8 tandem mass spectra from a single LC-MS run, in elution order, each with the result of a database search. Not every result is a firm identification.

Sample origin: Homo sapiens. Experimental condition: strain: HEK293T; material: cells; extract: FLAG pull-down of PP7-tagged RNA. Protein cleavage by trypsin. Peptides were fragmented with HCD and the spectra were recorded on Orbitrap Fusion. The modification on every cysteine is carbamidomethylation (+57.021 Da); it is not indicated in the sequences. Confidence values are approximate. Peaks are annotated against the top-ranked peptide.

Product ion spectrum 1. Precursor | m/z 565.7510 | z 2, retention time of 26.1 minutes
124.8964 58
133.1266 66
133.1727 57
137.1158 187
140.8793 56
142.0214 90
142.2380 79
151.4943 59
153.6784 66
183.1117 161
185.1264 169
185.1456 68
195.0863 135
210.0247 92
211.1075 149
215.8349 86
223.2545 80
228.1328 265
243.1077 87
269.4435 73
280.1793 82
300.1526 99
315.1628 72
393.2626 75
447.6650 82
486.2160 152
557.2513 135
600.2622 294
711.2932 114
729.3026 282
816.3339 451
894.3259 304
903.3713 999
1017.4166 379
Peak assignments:
185.1264  y1
300.1526  y2
486.2160  y4
600.2622  y5
729.3026  y6
816.3339  y7
903.3713  y8
1017.4166  y9
228.1328  b2
315.1628  b3
711.2932  y6-H2O
211.1075  b2-NH3
Likeliest peptide: LNSSENGEDR[+10.0083]
Posterior probability: 0.99
Close rivals: none in contention
Elemental formula: C36[13C]6H69N11[15N]4O21; Precursor mass error: -0.1 ppm; Explained intensity: 61%

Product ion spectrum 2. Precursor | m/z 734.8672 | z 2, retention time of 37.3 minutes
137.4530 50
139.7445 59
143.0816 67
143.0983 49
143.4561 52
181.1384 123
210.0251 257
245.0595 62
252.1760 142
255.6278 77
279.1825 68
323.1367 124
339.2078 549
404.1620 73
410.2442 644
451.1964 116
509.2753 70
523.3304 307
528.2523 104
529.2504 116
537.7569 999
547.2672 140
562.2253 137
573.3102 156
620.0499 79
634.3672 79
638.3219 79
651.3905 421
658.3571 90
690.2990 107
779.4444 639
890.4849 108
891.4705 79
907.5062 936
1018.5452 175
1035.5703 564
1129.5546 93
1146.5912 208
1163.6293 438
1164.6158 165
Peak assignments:
181.1384  y1
252.1760  y2
339.2078  y3
410.2442  y4
523.3304  y5
651.3905  y6
779.4444  y7
907.5062  y8
1035.5703  y9
1163.6293  y10
562.2253  b5
690.2990  b6
634.3672  y6-NH3
890.4849  y8-NH3
1018.5452  y9-NH3
509.2753  y9-H2O++
1146.5912  y10-NH3
573.3102  y10-H2O++
404.1620  int(M[+15.9949]QQ)
Likeliest peptide: ASM[+15.9949]QQQQQLASAR[+6.0201]
Posterior probability: 0.99
Close rivals: none in contention
Elemental formula: C51[13C]6H99N21O22S; Precursor mass error: +0.2 ppm; Explained intensity: 67%

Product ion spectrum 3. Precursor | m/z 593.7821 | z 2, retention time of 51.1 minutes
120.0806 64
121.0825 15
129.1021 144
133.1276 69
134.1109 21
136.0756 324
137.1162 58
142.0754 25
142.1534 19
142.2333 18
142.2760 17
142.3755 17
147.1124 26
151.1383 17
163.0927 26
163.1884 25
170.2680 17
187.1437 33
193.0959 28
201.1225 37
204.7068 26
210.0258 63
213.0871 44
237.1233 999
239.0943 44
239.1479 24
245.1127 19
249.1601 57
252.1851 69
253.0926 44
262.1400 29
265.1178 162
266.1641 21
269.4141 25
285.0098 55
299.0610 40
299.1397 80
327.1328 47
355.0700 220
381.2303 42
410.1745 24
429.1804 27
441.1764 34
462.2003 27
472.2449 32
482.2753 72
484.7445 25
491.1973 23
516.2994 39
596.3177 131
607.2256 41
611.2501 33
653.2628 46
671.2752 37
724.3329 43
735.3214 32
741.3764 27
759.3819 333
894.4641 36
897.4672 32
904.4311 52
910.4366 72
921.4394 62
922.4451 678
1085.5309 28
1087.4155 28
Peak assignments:
151.1383  y1
252.1851  y2
381.2303  y3
482.2753  y4
596.3177  y5
759.3819  y6
922.4451  y7
265.1178  b2
133.1276  y1-H2O
134.1109  y1-NH3
741.3764  y6-H2O
904.4311  y7-H2O
410.1745  b3-H2O
237.1233  a2
299.1397  int(YY-CO)
327.1328  int(YY)
441.1764  int(YYN)
136.0756  immonium Y
Likeliest peptide: TYYYNTETK[+4.0251]
Posterior probability: 0.99
Close rivals: none in contention
Elemental formula: C54H71[2H]4N11O19; Precursor mass error: +0.4 ppm; Explained intensity: 62%

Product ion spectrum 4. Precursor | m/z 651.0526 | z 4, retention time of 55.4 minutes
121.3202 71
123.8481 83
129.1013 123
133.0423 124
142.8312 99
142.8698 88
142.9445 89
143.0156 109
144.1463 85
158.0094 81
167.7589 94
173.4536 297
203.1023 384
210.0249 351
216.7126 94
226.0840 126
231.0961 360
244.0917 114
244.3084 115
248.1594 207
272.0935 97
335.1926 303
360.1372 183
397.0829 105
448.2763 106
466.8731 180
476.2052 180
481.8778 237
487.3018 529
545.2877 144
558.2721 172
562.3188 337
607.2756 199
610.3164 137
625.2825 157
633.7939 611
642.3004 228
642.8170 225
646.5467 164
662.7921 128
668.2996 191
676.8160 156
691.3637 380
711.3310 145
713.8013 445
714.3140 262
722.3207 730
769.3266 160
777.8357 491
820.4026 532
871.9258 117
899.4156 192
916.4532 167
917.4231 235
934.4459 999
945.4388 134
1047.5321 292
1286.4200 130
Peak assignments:
248.1594  y2
335.1926  y3
448.2763  y4
562.3188  y5
691.3637  y6
820.4026  y7
934.4459  y8
1047.5321  y9
231.0961  b2
360.1372  b3
633.7939  b11++
713.8013  b12++
476.2052  b12+++
777.8357  b13++
129.1013  y1-H2O
545.2877  y5-NH3
917.4231  y8-NH3
625.2825  b11-NH3++
769.3266  b13-NH3++
203.1023  a2
646.5467  precursor-H2O++++
226.0840  int(EN-H2O)
244.0917  int(EN)
133.0423  immonium C(cam)
Likeliest peptide: TEENKIQHN[+0.9840]GNCQLNEENLSTK
Posterior probability: 0.75
Close rivals: TEEN[+0.9840]KIQHNGNCQLNEENLSTK (confidence 0.10); TEENKIQHNGN[+0.9840]CQLNEENLSTK (confidence 0.10)

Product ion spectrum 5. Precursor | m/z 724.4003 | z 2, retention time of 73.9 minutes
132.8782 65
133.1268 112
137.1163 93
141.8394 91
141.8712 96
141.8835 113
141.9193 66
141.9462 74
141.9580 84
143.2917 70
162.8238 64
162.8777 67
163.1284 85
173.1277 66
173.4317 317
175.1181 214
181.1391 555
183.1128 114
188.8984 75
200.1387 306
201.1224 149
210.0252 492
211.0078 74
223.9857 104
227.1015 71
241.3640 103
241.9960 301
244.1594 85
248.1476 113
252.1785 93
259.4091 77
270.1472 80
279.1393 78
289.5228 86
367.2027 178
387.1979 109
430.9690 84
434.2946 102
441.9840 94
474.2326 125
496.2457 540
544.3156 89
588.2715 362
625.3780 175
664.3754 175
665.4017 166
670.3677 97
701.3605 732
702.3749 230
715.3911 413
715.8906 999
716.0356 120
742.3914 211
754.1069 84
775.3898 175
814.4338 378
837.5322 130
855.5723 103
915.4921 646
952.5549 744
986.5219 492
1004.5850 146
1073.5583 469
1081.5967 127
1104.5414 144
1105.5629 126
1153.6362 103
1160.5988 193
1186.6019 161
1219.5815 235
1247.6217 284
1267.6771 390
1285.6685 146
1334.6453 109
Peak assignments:
181.1391  y1
367.2027  y3
496.2457  y4
1186.6019  y10
1285.6685  y11
625.3780  b5
837.5322  b7
952.5549  b8
1081.5967  b9
163.1284  y1-H2O
279.1393  y2-NH3
715.3911  precursor-H2O++
715.8906  precursor-NH3++
Likeliest peptide: R[+6.0201]VTYVVLDEADR[+6.0201]
Posterior probability: 0.99
Close rivals: none in contention
Elemental formula: C50[13C]12H102N18O21; Precursor mass error: -0.6 ppm; Explained intensity: 29%

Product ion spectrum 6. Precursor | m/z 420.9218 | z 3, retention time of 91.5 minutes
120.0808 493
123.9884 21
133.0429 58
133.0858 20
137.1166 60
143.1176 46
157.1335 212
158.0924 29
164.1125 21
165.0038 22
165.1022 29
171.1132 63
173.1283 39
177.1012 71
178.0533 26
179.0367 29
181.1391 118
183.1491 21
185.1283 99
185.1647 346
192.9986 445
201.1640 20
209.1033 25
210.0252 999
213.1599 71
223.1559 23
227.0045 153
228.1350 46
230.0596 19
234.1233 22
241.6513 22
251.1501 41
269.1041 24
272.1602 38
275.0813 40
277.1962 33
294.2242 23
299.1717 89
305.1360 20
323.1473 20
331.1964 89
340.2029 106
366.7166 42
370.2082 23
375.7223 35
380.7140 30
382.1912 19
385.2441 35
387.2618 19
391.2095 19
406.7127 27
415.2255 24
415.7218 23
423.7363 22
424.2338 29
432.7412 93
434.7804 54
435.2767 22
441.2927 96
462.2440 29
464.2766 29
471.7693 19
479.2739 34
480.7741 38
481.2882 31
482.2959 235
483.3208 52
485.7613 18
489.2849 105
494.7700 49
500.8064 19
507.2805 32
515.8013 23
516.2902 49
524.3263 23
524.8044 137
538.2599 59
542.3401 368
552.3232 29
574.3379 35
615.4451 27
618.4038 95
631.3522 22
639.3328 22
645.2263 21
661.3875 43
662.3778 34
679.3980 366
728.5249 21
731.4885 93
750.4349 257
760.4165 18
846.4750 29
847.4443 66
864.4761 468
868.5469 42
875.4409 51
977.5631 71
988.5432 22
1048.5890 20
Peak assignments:
181.1391  y1
294.2242  y2
441.2927  y3
542.3401  y4
679.3980  y5
340.2029  y5++
750.4349  y6
375.7223  y6++
864.4761  y7
432.7412  y7++
977.5631  y8
489.2849  y8++
524.8044  y9++
574.3379  y10++
213.1599  b2
164.1125  y1-NH3
277.1962  y2-NH3
524.3263  y4-H2O
661.3875  y5-H2O
662.3778  y5-NH3
331.1964  y5-H2O++
366.7166  y6-H2O++
846.4750  y7-H2O
847.4443  y7-NH3
423.7363  y7-H2O++
424.2338  y7-NH3++
480.7741  y8-NH3++
515.8013  y9-H2O++
516.2902  y9-NH3++
185.1647  a2
143.1176  int(VA-CO)
157.1335  int(AL-CO)
171.1132  int(VA)
185.1283  int(AL)
209.1033  int(AH)
228.1350  int(LN)
299.1717  int(ALN)
323.1473  int(NAH)
370.2082  int(ALNA)
120.0808  immonium F
Likeliest peptide: IVALNAHTFLR[+6.0201]
Posterior probability: 0.99
Close rivals: none in contention
Elemental formula: C52[13C]6H95N17O14; Precursor mass error: -0.8 ppm; Explained intensity: 54%

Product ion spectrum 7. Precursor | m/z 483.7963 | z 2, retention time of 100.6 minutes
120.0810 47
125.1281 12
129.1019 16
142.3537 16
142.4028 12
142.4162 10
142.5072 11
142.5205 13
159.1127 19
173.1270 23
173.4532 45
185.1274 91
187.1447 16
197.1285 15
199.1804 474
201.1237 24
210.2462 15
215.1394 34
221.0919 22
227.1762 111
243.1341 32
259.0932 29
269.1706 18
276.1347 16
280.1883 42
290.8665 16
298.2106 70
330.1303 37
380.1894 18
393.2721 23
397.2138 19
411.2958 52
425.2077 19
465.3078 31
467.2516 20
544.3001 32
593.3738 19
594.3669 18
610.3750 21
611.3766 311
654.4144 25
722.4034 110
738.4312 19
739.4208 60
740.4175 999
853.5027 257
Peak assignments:
185.1274  y1
298.2106  y2
411.2958  y3
611.3766  y5
740.4175  y6
853.5027  y7
227.1762  b2
465.3078  y4-NH3
722.4034  y6-H2O
467.2516  b4-H2O
199.1804  a2
215.1394  int(LE-CO)
243.1341  int(LE)
259.0932  int(EE)
330.1303  int(EEA)
Likeliest peptide: LLEEALLR[+10.0083]
Posterior probability: 0.99
Close rivals: none in contention
Elemental formula: C37[13C]6H77N7[15N]4O13; Precursor mass error: -0.5 ppm; Explained intensity: 80%

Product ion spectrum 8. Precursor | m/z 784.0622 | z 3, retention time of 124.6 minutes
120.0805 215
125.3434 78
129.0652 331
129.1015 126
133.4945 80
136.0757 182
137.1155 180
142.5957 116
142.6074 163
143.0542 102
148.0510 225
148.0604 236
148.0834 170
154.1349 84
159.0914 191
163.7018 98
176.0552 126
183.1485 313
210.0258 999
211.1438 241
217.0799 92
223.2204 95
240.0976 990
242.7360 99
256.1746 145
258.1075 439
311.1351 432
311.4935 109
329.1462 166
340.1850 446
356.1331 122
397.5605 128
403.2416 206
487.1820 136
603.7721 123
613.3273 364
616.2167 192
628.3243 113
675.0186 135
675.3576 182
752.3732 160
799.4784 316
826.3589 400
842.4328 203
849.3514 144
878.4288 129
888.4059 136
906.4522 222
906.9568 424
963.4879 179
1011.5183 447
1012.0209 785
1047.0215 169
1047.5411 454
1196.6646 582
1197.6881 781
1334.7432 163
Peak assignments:
256.1746  y2
403.2416  y3
799.4784  y7
1196.6646  y12
906.4522  y17++
1011.5183  y19++
1047.0215  y20++
258.1075  b2
329.1462  b3
137.1155  y1-H2O
240.0976  b2-H2O
311.1351  b3-H2O
340.1850  int(PLE)
120.0805  immonium F
906.9568  y17++ isotope
1012.0209  y19++ isotope
Likeliest peptide: EQAPLEMSMHPAASAPLSVFTK[+8.0142]
Posterior probability: 0.90
Close rivals: none in contention
Elemental formula: C97[13C]6H164N24[15N]2O32S2; Precursor mass error: +2.5 ppm; Explained intensity: 42%